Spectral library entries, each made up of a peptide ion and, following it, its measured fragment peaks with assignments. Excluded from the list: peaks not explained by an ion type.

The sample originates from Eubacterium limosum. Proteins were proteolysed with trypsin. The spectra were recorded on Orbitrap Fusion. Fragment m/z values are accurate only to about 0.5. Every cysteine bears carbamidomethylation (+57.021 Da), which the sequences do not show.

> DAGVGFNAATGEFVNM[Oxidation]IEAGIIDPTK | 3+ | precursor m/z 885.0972
345.21 / 178 y3
460.33 / 280 y4
573.36 / 293 y5
686.48 / 107 y6
743.52 / 395 y7
744.59 / 145 y7 M+1
782.47 / 73 y14++
814.45 / 190 y8
815.63 / 72 y8 M+1
855.87 / 121 b17++
926.09 / 215 y17++
943.46 / 283 b11-H2O or y9
947.10 / 93 b19-H2O++
956.07 / 265 b19++
984.72 / 469 b20++
1041.09 / 708 b21++
1097.77 / 999 b22++
1156.28 / 451 y22++
1317.68 / 133 y12
1336.71 / 288 b14
1337.66 / 100 b14 M+1
Confidence: 0.99

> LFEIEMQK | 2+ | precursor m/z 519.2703
233.19 / 351 a2
257.18 / 118 y2-H2O
261.16 / 319 b2
388.27 / 35 y3-H2O
406.28 / 79 y3
503.24 / 124 b4
504.33 / 49 b4 M+1
535.33 / 150 y4
536.45 / 42 y4 M+1
632.37 / 46 b5
648.39 / 290 y5
649.40 / 68 y5 M+1
759.43 / 39 y6-H2O
777.40 / 999 y6
778.39 / 312 y6 M+1
891.45 / 66 b7
924.48 / 67 y7
925.40 / 32 y7 M+1
Confidence: 0.99

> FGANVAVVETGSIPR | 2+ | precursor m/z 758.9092
272.26 / 299 y2
489.22 / 299 b5
529.34 / 274 y5
630.43 / 275 y6
631.42 / 132 y6 M+1
642.37 / 556 b7-NH3
643.21 / 299 b7-NH3 M+1
659.41 / 261 b7
740.57 / 603 b8-H2O
858.51 / 999 y8
957.62 / 491 y9
958.59 / 148 y9 M+1
1028.60 / 987 y10
1029.62 / 401 y10 M+1
1227.65 / 335 b13-H2O
1245.72 / 257 b13
Confidence: 0.99

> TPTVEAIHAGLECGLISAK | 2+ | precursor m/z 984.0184
531.57 / 138 y5
599.35 / 95 b6
694.54 / 81 b7-H2O
712.49 / 110 b7
748.57 / 247 y7
849.51 / 176 b8
885.04 / 99 y17++
902.57 / 93 b9-H2O
920.76 / 759 b9
975.07 / 716 prec-H2O++
1047.66 / 642 y10
1048.69 / 87 y10 M+1
1118.68 / 580 y11
1119.70 / 193 y11 M+1
1219.70 / 126 b12
1255.79 / 999 y12
1256.94 / 265 y12 M+1
1368.87 / 309 y13
1369.68 / 82 y13 M+1
1436.89 / 101 b14
1568.84 / 99 y15
1662.96 / 284 b16
1663.89 / 116 b16 M+1
Confidence: 0.99

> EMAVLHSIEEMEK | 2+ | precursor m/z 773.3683
276.10 / 23 y2
314.20 / 33 b3-H2O
407.28 / 36 y3
413.26 / 53 b4-H2O
431.26 / 38 b4
501.85 / 26 y8++
536.30 / 47 y4
607.92 / 67 y10++
643.53 / 150 y11++
665.31 / 64 y5
681.45 / 139 b6
682.45 / 34 b6 M+1
709.09 / 92 y12++
764.39 / 999 prec-H2O++
863.50 / 32 b8-H2O
865.42 / 317 y7
866.38 / 65 y7 M+1
984.47 / 23 y8-H2O
1002.52 / 324 y8
1003.54 / 135 y8 M+1
1010.61 / 42 b9
1115.64 / 269 y9
1116.68 / 131 y9 M+1
1121.64 / 48 b10-H2O
1139.60 / 52 b10
1140.63 / 23 b10 M+1
1214.70 / 42 y10
1215.82 / 32 y10 M+1
1270.77 / 35 b11
1285.79 / 24 y11
1381.67 / 25 b12-H2O
1382.70 / 21 b12-H2O M+1
Confidence: 0.99

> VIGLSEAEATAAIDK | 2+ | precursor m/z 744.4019
262.17 / 183 y2
270.29 / 116 b3
355.27 / 153 a4
375.19 / 187 y3
383.27 / 144 b4
442.43 / 71 a5
446.29 / 218 y4
517.34 / 232 y5
581.30 / 64 b6-H2O
599.47 / 155 b6
618.44 / 395 y6
619.37 / 92 y6 M+1
638.63 / 245 y13++
652.48 / 97 b7-H2O
670.42 / 200 b7
689.45 / 372 y7
690.42 / 104 y7 M+1
695.16 / 132 y14++
735.56 / 881 prec-H2O++
799.56 / 127 b8
818.48 / 363 y8
819.56 / 170 y8 M+1
870.57 / 144 b9
889.50 / 364 y9
890.42 / 200 y9 M+1
953.54 / 194 b10-H2O
971.64 / 109 b10
1018.61 / 387 y10
1019.57 / 117 y10 M+1
1024.68 / 90 b11-H2O
1042.58 / 149 b11
1105.60 / 999 y11
1106.67 / 412 y11 M+1
1113.63 / 130 b12
1208.79 / 135 b13-H2O
1218.72 / 97 y12
1226.64 / 165 b13
1275.72 / 652 y13
1276.76 / 267 y13 M+1
1341.84 / 78 b14
Confidence: 0.99